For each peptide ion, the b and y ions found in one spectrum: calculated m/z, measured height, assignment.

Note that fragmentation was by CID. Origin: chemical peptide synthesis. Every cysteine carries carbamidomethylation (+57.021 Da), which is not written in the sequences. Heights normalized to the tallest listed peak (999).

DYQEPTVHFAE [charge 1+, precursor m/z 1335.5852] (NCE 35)
407.1561 55 b3
503.2249 933 y4
536.1987 173 b4
602.2933 151 y5
633.2515 9 b5
703.3409 31 y6
734.2991 49 b6
800.3937 999 y7
833.3676 223 b7
929.4363 93 y8
970.4265 871 b8
1057.4949 105 y9
1117.4949 718 b9
1188.5320 366 b10
1220.5582 222 y10

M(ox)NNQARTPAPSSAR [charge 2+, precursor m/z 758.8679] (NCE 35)
246.1561 13 y2
262.0856 70 b2
333.1881 38 y3
343.1850 26 y7 2+
376.1285 10 b3
420.2201 35 y4
465.2165 30 b8 2+
471.7594 7 y9 2+
504.1871 36 b4
507.2780 62 y10 2+
517.2729 464 y5
571.3073 120 y11 2+
575.2242 78 b5
588.3100 51 y6
592.7775 12 b11 2+
628.3287 270 y12 2+
636.2935 46 b12 2+
685.3502 999 y13 2+
685.3628 999 y7
731.3253 338 b6
786.4105 658 y8
832.3730 232 b7
929.4258 4 b8
942.5115 23 y9
1000.4629 475 b9
1013.5486 17 y10
1097.5156 15 b10
1141.6073 8 y11
1184.5477 39 b11
1255.6501 14 y12
1271.5797 41 b12
1342.6168 166 b13

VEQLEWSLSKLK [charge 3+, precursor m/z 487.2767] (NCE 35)
147.1128 6 y1
194.6496 1 y3 2+
229.1183 314 b2
238.1656 5 y4 2+
260.1969 15 y2
294.7076 25 y5 2+
338.2236 44 y6 2+
357.1768 72 b3
388.2918 15 y3
431.2633 180 y7 2+
470.2609 36 b4
475.3239 181 y4
495.7846 28 y8 2+
552.3266 247 y9 2+
588.4079 76 y5
599.3035 99 b5
657.3586 25 b11 2+
675.4399 78 y6
680.8772 999 y11 2+
785.3828 24 b6
861.5193 35 y7
872.4149 14 b7
985.4989 2 b8
990.5618 15 y8
1072.5310 1 b9
1103.6459 3 y9
1200.6259 3 b10
1231.7045 1 y10

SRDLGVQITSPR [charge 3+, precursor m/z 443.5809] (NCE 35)
136.5895 3 y2 2+
175.1190 36 y1
180.0873 4 b3 2+
180.1055 4 y3 2+
230.6293 47 y4 2+
244.1404 17 b2
265.1401 6 b5 2+
272.1717 111 y2
287.1714 202 y5 2+
314.6743 205 b6 2+
351.2007 555 y6 2+
359.1674 446 b3
359.2037 446 y3
378.7036 678 b7 2+
400.7349 51 y7 2+
429.2456 34 y8 2+
435.2456 992 b8 2+
460.2514 999 y4
472.2514 59 b4
485.7694 596 b9 2+
485.7876 596 y9 2+
529.2729 154 b5
529.2855 154 b10 2+
543.3011 37 y10 2+
573.3355 711 y5
577.8118 17 b11 2+
621.3517 5 y11 2+
628.3413 361 b6
701.3940 175 y6
756.3999 255 b7
857.4839 10 y8
869.4839 28 b8
970.5316 1 b9
970.5680 1 y9

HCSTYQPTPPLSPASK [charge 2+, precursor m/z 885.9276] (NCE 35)
298.0968 132 b2
305.1819 9 y3
385.1289 23 b3
402.2347 204 y4
449.2556 5 y9 2+
486.1765 34 b4
488.2031 10 b8 2+
489.2667 112 y5
536.7295 7 b9 2+
585.2559 6 b10 2+
602.3508 12 y6
643.3430 12 y12 2+
649.2399 163 b5
685.3139 20 b12 2+
699.4036 79 y7
737.3828 7 y14 2+
769.3588 28 b14 2+
777.2985 678 b6
796.4564 926 y8
812.8749 33 b15 2+
817.3981 65 y15 2+
874.3512 23 b7
897.5040 35 y9
975.3989 380 b8
994.5568 999 y10
1072.4517 19 b9
1122.6154 96 y11
1169.5044 6 b10
1282.5885 163 b11
1285.6787 107 y12
1369.6205 236 b12
1386.7263 112 y13
1466.6732 8 b13
1473.7584 296 y14
1537.7104 34 b14
1624.7424 24 b15
1633.7891 39 y15

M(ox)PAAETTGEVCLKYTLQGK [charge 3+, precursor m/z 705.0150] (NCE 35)
223.1421 2 y4 2+
245.0954 69 b2
316.1326 50 b3
332.1928 52 y3
355.1976 27 y6 2+
387.1697 36 b4
419.2451 33 y7 2+
445.2769 43 y4
516.2123 55 b5
546.3246 47 y5
555.8024 71 y9 2+
605.3367 227 y10 2+
617.2599 161 b6
698.3687 339 y12 2+
709.3879 31 y6
718.3076 10 b7
748.8925 145 y13 2+
775.3291 28 b8
784.3602 73 b14 2+
799.4163 359 y14 2+
837.4828 184 y7
863.9376 299 y15 2+
891.4260 52 b16 2+
899.4562 543 y16 2+
904.3717 63 b9
934.9747 999 y17 2+
950.5670 95 y8
955.4553 45 b17 2+
983.5012 205 y18 2+
983.9661 205 b18 2+
1003.4401 42 b10
1110.5975 38 y9
1163.4707 24 b11
1209.6660 24 y10
1276.5548 22 b12
1395.7301 6 y12
1496.7777 2 y13

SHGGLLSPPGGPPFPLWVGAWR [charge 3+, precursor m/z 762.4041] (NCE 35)
225.0982 4 b2
245.1321 1 y4 2+
282.1197 1 b3
283.1583 1 b6 2+
326.6743 1 b7 2+
339.1411 4 b4
361.1983 38 y2
375.2007 4 b8 2+
387.7059 7 y6 2+
423.7271 4 b9 2+
432.2354 23 y3
444.2480 2 y7 2+
452.2252 26 b5
452.2378 26 b10 2+
480.7485 26 b11 2+
489.2568 226 y4
492.7743 126 y8 2+
529.2749 61 b12 2+
565.3093 99 b6
566.3085 32 y9 2+
577.8013 58 b13 2+
588.3253 157 y5
614.8349 10 y10 2+
651.3355 345 b14 2+
652.3413 541 b7
663.3613 999 y11 2+
691.8720 93 y12 2+
699.8619 41 b15 2+
720.3828 9 y13 2+
749.3940 15 b8
756.4039 1 b16 2+
774.4045 159 y6
846.4468 4 b9
887.4886 34 y7
903.4683 42 b10
960.4897 362 b11
963.0071 74 b20 2+
984.5414 370 y8
1002.5463 3 y19 2+
1031.0571 6 y20 2+
1057.5425 22 b12
1099.5865 1 y21 2+
1131.6099 25 y9
1154.5953 1 b13
1228.6626 99 y10
1301.6637 106 b14
1325.7153 33 y11
1382.7368 6 y12
1439.7583 11 y13
1511.8005 5 b16
1536.8110 11 y14

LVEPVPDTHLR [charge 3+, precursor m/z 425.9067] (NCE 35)
175.1190 8 y1
213.1346 469 y3 2+
213.1598 469 b2
263.6584 89 y4 2+
288.2030 9 y2
321.1719 4 y5 2+
342.2024 191 b3
369.6983 246 y6 2+
419.2325 51 y7 2+
439.2551 21 b4
467.7589 620 y8 2+
526.3096 13 y4
532.2802 999 y9 2+
538.3235 19 b5
551.3006 5 b10 2+
581.8144 135 y10 2+
635.3763 1 b6
641.3365 4 y5
738.3893 183 y6
750.4033 19 b7
837.4577 3 y7
934.5105 3 y8

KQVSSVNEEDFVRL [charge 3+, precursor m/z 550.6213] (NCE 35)
194.1394 1 y3 2+
222.1343 3 b4 2+
257.1608 10 b2
265.6503 1 b5 2+
267.6736 10 y4 2+
288.2030 220 y2
315.1845 16 b6 2+
325.1870 26 y5 2+
356.2292 118 b3
372.2060 50 b7 2+
387.2714 203 y3
389.7083 66 y6 2+
436.7273 182 b8 2+
443.2613 41 b4
454.2296 63 y7 2+
501.2485 513 b9 2+
511.2511 230 y8 2+
530.2933 50 b5
534.3398 202 y4
558.7620 101 b10 2+
560.7853 11 y9 2+
604.3013 16 y10 2+
629.3617 255 b6
632.2962 100 b11 2+
647.8173 54 y11 2+
649.3668 440 y5
681.8304 209 b12 2+
697.3515 29 y12 2+
743.4046 106 b7
759.8810 999 b13 2+
761.3808 228 y13 2+
778.4094 161 y6
872.4472 60 b8
907.4520 43 y7
1001.4898 13 b9
1021.4949 16 y8
1116.5167 7 b10
1120.5634 1 y9
1263.5852 2 b11

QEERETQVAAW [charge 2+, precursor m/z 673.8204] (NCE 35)
205.0972 95 y1
258.1085 15 b2
276.1343 165 y2
347.1714 75 y3
387.1510 9 b3
387.1748 9 b6 2+
446.2398 60 y4
451.2041 31 b7 2+
480.7485 12 y8 2+
500.7383 96 b8 2+
536.2569 427 b9 2+
543.2521 111 b4
571.7755 999 b10 2+
574.2984 31 y5
609.7911 5 y10 2+
675.3461 1 y6
773.3424 35 b6
804.3887 4 y7
901.4010 115 b7
960.4897 7 y8
1000.4694 233 b8
1071.5065 268 b9
1089.5323 13 y9
1142.5437 170 b10
1218.5750 4 y10

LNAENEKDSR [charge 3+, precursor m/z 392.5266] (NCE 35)
175.1190 126 y1
189.0926 4 y3 2+
228.1343 219 b2
253.1401 15 y4 2+
262.1510 326 y2
299.1714 43 b3
374.6828 338 y6 2+
400.2009 2 b7 2+
428.2140 21 b4
439.2041 121 y7 2+
457.7143 84 b8 2+
474.7227 999 y8 2+
501.2303 38 b9 2+
505.2729 13 y4
531.7441 432 y9 2+
542.2569 7 b5
634.3155 1 y5
671.2995 4 b6
748.3584 5 y6
877.4010 1 y7

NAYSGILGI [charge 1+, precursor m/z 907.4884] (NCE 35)
302.2074 25 y3
349.1506 34 b3
415.2915 19 y4
436.1827 18 b4
472.3130 42 y5
493.2041 47 b5
559.3450 182 y6
606.2882 791 b6
719.3723 999 b7
722.4083 237 y7
776.3937 375 b8
793.4454 34 y8

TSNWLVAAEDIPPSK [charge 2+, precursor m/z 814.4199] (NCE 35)
234.1448 3 y2
303.1299 2 b3
331.1976 65 y3
393.2056 1 y7 2+
428.2504 999 y4
464.2427 4 y9 2+
489.2092 31 b4
541.3344 54 y5
602.2933 65 b5
656.3614 57 y6
663.3586 7 y12 2+
701.3617 106 b6
720.3801 16 y13 2+
772.3988 53 b7
785.4039 147 y7
843.4359 38 b8
856.4411 181 y8
927.4782 324 y9
972.4785 37 b9
1026.5466 190 y10
1087.5055 72 b10
1139.6306 87 y11
1200.5895 811 b11
1297.6423 21 b12
1325.7100 16 y12
1394.6951 3 b13
1439.7529 3 y13
1481.7271 38 b14

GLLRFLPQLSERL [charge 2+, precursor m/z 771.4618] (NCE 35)
284.1969 22 b3
288.2030 108 y2
373.2138 7 y6 2+
399.2552 5 b7 2+
417.2456 23 y3
421.7402 14 y7 2+
440.2980 171 b4
463.2845 18 b8 2+
478.2822 2 y8 2+
504.2776 62 y4
519.8266 25 b9 2+
563.3426 8 b10 2+
587.3664 95 b5
617.3617 60 y5
627.8639 10 b11 2+
629.8669 56 y10 2+
686.4090 43 y11 2+
700.4504 576 b6
705.9144 670 b12 2+
742.9510 13 y12 2+
745.4203 38 y6
797.5032 24 b7
842.4730 999 y7
925.5618 205 b8
955.5571 261 y8
1038.6459 251 b9
1102.6255 474 y9
1125.6779 99 b10
1254.7205 336 b11
1258.7267 4 y10
1410.8217 1 b12